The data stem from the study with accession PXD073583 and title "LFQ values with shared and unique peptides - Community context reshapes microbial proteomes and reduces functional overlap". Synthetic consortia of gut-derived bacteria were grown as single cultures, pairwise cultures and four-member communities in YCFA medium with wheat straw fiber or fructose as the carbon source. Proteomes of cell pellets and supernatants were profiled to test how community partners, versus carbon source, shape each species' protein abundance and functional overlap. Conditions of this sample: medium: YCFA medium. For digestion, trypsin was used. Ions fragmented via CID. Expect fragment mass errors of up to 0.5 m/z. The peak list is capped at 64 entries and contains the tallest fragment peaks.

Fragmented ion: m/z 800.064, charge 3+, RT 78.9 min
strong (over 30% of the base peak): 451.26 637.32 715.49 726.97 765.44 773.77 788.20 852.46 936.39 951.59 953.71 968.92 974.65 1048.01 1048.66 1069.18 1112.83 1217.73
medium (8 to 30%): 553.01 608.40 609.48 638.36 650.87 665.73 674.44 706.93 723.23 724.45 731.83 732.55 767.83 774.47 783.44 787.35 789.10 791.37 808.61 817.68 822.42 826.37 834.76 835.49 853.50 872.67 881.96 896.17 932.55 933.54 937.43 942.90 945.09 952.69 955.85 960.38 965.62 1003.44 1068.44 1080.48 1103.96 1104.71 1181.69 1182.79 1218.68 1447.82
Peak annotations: 451.26 is y(3)+ +FER, 637.32 is y(4)+ +W, 765.44 is y(5)+ +Q, 852.46 is y(6)+ +S, 951.59 is y(7)+ +V, 1080.48 is y(8)+ +E, 1181.69 is y(9)+ +T, 731.83 is y(12)++ +PAI, 896.17 is y(15)++ +TLN, 953.71 is y(16)++ +D, 1068.44 is y(18)++ +MV, 608.40 is b(5)+, 822.42 is b(7)+ +TL, 936.39 is b(8)+ +N, 1104.71 is b(10)+ +PA, 553.01 is b(10)++, 1217.73 is b(11)+ +I, 609.48 is b(11)++, 1447.82 is b(13)+ +TE, 724.45 is b(13)++, 773.77 is b(14)++ +V, 817.68 is b(15)++ +S, 974.65 is b(17)++ +QW, 1048.01 is b(18)++ +F, 1112.83 is b(19)++ +E, 933.54 is y(7)-H2O+, 674.44 is y(11)-H2O++, 650.87 is b(12)-H2O++, 715.49 is b(13)-H2O++, 808.61 is b(15)-H2O++, 872.67 is b(16)-H2O++, 965.62 is b(17)-H2O++, 638.36 is y(4)+ 13C, 853.50 is y(6)+ 13C, 937.43 is b(8)+ 13C, 952.69 is y(7)+ 13C, 1182.79 is y(9)+ 13C, 1218.68 is b(11)+ 13C
ID: YVMVDTLNPAITEVSQWFER (confident)
Modifications: none; Theoretical neutral mass: 2397.1675 Da; Matched intensity: 72%; Backbone bonds with an ion: 15 of 19; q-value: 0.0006; From protein: Adenylosuccinate lyase (SAMN02745229_01480, A0A1M5YGV9); Organism: Butyrivibrio fibrisolvens; Neutral mass: 2397.170 Da; Stretches of unproven order: Y1-V2, M3-V4, T6-L7, P9-A10